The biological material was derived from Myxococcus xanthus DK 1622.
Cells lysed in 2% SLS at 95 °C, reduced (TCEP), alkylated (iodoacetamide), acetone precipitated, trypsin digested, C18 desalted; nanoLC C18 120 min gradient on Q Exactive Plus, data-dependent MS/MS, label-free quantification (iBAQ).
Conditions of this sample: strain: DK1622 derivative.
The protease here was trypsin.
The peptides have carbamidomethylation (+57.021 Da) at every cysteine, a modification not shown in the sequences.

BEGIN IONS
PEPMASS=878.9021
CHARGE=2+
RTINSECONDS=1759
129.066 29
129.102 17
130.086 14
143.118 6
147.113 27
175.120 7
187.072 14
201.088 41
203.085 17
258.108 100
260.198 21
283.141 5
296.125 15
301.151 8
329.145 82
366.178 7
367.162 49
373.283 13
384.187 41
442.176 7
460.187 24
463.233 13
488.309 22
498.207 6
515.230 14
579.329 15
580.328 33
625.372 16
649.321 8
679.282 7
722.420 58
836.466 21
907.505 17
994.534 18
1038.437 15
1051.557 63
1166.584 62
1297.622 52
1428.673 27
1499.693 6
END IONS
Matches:
#1 AGEAMMDGSANPHDILK - very high
PTMs: none; Explained intensity: 80%; Backbone bonds with an ion: 15 of 16; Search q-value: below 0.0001; From protein: DNA-directed RNA polymerase subunit beta' (rpoC, Q1D7U2); Organism: Myxococcus xanthus; Observed mass: 1755.790 Da
Peak identities:
* 147.113 = y(1)+
* 260.198 = y(2)+
* 373.283 = y(3)+
* 488.309 = y(4)+
* 625.372 = y(5)+
* 722.420 = y(6)+
* 836.466 = y(7)+
* 907.505 = y(8)+
* 994.534 = y(9)+
* 1051.557 = y(10)+
* 1166.584 = y(11)+
* 1297.622 = y(12)+
* 649.321 = y(12)++
* 1428.673 = y(13)+
* 1499.693 = y(14)+
* 129.066 = b(2)+
* 258.108 = b(3)+
* 329.145 = b(4)+
* 460.187 = b(5)+
* 129.102 = y(1)-H2O+
* 130.086 = y(1)-NH3+
* 442.176 = b(5)-H2O+
* 301.151 = a(4)+
* 187.072 = internal-GE
* 201.088 = internal-EA
* 203.085 = internal-AM
* 283.141 = internal-ANP
* 366.178 = internal-HDI
* 463.233 = internal-PHDI